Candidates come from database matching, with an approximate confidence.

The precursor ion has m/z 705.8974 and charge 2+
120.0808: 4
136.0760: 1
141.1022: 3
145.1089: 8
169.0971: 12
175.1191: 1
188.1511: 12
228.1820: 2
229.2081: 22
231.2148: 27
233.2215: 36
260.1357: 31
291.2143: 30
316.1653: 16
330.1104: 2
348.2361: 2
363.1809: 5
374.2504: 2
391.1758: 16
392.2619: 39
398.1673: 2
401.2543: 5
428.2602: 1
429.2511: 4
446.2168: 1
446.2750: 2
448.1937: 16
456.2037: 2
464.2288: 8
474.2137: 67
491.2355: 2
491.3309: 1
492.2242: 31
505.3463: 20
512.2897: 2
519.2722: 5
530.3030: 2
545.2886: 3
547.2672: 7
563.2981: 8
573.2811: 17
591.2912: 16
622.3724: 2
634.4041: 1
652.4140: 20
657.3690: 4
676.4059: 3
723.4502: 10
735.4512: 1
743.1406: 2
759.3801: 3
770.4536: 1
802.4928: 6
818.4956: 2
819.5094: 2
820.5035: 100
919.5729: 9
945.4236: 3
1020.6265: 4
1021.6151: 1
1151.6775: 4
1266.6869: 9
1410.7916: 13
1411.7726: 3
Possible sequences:
* [iTRAQ4plex]-DMTVPAFLTK[iTRAQ4plex] - 0.99
Molecular formula: C59[13C]6H107N13[15N]2O17S
Precursor error: -2.1 ppm
Explained intensity: 72%
Cleavages seen: 9 of 9
Neutral mass: 1409.780 Da
Residues whose order the peaks leave open: none
Ions assigned: 291.2143 y1 | 392.2619 y2 | 505.3463 y3 | 652.4140 y4 | 723.4502 y5 | 820.5035 y6 | 919.5729 y7 | 1020.6265 y8 | 260.1357 b1 | 391.1758 b2 | 492.2242 b3 | 591.2912 b4 | 759.3801 b6 | 374.2504 y2-18 | 634.4041 y4-18 | 802.4928 y6-18 | 474.2137 b3-18 | 573.2811 b4-18 | 363.1809 a2 | 464.2288 a3 | 563.2981 a4 | 1410.7916 p | 141.1022 int(PA-28) | 169.0971 int(PA) | 316.1653 int(PAF) | 429.2511 int(PAFL) | 120.0808 imm. F | 145.1089 cleaved tag

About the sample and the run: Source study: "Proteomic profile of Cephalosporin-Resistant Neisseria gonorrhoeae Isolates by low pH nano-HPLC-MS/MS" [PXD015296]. The sample was prepared from Neisseria gonorrhoeae. Protein digestion was performed with trypsin. Data were collected on Q Exactive.